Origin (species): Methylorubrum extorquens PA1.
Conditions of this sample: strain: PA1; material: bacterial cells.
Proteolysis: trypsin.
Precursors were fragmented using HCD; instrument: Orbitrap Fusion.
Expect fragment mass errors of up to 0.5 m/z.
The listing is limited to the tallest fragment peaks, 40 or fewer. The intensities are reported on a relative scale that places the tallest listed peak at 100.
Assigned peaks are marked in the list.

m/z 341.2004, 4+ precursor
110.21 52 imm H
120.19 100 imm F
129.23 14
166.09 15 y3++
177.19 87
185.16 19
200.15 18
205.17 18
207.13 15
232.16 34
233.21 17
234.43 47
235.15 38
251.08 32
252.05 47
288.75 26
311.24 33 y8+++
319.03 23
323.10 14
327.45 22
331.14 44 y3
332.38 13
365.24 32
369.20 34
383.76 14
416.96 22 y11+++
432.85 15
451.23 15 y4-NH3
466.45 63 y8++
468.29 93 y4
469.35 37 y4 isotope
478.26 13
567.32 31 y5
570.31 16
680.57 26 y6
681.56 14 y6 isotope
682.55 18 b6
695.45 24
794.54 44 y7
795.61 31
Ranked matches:
* LGFIHNLVHGRV [confident, 99%]
Formula: C63H100N20O14 | Theoretical neutral mass: 1360.7728 Da | Share of listed intensity explained: 48% | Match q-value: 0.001 | Measured neutral mass: 1360.772 Da | Order not shown by the fragments: G2-I4, G10-V12